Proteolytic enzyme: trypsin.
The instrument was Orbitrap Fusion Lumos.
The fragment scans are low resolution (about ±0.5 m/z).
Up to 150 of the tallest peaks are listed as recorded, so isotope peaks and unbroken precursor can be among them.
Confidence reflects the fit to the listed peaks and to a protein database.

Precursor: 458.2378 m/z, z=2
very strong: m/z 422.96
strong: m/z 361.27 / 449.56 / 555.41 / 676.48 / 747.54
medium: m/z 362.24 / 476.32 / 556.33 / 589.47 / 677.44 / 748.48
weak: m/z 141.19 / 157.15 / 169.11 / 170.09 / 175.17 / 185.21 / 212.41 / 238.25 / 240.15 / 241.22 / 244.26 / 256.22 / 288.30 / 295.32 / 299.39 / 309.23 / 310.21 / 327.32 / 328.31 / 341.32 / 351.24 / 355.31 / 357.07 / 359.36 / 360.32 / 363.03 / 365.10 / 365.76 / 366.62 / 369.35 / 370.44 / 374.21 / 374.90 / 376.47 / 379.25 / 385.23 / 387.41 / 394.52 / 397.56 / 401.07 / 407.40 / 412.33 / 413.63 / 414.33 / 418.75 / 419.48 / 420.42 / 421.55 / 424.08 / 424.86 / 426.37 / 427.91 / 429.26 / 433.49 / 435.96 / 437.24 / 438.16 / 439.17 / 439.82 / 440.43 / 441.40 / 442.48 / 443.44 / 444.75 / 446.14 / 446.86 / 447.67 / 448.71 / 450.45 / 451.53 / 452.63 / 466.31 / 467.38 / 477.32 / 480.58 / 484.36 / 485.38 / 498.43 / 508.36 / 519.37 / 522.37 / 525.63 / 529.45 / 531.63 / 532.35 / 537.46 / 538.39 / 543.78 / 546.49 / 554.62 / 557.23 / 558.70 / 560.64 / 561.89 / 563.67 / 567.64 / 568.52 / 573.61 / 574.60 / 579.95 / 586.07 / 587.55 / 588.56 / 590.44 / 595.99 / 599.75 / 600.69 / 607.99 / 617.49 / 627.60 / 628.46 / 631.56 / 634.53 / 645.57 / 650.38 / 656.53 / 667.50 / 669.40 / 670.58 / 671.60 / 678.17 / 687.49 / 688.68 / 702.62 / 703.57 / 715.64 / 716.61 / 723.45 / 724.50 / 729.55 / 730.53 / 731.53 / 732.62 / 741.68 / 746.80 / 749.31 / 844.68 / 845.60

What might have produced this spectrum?
APASIDWR
Confidence in the match: 0.99
Other candidates: none in contention

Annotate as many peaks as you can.
a2 = 141.19; b2 = 169.11; b3 = 240.15; b4 = 327.32; y2 = 361.27; y2 13C = 362.24; y7++ = 422.96; b5 = 440.43; b5 13C = 441.40; prec-H2O++ = 449.56; y3 = 476.32; y3 13C = 477.32; b6-H2O = 537.46; b6-H2O 13C = 538.39; b6 = 555.41; b6 13C = 556.33; y4 = 589.47; y4 13C = 590.44; y5 = 676.48; y5 13C = 677.44; y6-NH3 = 730.53; y6-NH3 13C = 731.53; y6 = 747.54; y6 13C = 748.48; y7 = 844.68; y7 13C = 845.60

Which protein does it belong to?
Granulins domain-containing protein (SELMODRAFT_139792, D8QMM0), residues 128 to 135; number of other genes with the same peptide: 1.

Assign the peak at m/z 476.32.
m/z 476.32 is assigned as y3, that is, the last 3 residues (DWR), charge 1+.